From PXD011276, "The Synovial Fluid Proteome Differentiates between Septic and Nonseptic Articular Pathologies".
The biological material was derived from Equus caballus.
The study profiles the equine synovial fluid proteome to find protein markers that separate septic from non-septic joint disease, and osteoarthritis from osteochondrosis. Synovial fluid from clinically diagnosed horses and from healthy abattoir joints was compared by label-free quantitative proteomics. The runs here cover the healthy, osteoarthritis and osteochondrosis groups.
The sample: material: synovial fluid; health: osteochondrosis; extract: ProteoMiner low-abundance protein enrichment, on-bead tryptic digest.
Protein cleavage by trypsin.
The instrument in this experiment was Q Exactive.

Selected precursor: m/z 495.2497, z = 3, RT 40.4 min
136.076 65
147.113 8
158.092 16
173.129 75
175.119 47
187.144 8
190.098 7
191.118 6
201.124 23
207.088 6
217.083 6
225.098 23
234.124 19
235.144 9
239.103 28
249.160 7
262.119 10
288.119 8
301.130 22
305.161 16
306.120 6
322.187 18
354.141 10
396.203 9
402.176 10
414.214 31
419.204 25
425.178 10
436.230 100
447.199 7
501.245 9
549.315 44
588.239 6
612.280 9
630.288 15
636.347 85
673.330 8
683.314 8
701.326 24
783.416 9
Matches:
1. LYHSEAFSINFR (secure)
Mass error: +1.1 ppm
Backbone bonds with an ion: 9 of 11
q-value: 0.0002
Order not shown by the fragments: L1-H3
Annotated peaks:
136.076: imm. Y
158.092: y1-NH3
173.129: int. SI-CO
175.119: y1
201.124: int. SI
207.088: int. HS-H2O
217.083: int. SE
225.098: int. HS
234.124: int. NF-CO
249.160: a2
262.119: int. NF
288.119: int. SEA
301.130: int. YH
305.161: y2-NH3
322.187: y2
354.141: int. HSE
396.203: b3-H2O
414.214: b3
419.204: y3-NH3
425.178: int. HSEA
436.230: y3
501.245: b4
549.315: y4
612.280: b5-H2O
630.288: b5
636.347: y5
673.330: a6
683.314: b6-H2O
701.326: b6
783.416: y6